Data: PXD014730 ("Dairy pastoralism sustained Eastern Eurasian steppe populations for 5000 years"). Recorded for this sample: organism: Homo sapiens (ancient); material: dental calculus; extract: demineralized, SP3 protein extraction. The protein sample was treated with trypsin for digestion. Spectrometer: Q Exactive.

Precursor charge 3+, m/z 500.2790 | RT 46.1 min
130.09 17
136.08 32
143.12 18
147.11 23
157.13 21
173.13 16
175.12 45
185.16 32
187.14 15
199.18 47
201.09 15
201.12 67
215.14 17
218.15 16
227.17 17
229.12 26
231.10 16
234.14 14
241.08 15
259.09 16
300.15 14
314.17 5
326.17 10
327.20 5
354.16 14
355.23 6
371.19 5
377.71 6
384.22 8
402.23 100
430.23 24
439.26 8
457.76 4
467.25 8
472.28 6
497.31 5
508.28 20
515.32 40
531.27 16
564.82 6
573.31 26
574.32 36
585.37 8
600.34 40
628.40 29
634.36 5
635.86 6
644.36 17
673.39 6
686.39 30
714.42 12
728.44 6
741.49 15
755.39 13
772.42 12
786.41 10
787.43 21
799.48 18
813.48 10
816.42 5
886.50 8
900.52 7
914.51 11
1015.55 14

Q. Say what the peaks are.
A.
175.12  y_1 +R
600.34  y_5
728.44  y_6 +K
914.51  y_8 +GQ[Deamidated]
457.76  y_8++
1015.55  y_9 +T
508.28  y_9++
564.82  y_10++ +I
635.86  y_12++ +AA
229.12  b_2 +DL
300.15  b_3 +A
371.19  b_4 +A
201.12  a_2

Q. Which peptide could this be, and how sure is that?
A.
1. DLAAITGQ[Deamidated]KPQVTR 95%

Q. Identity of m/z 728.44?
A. What appears at m/z 728.44 is y_6, namely the last 6 residues (KPQVTR), charge 1+.

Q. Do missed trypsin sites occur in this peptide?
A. None present.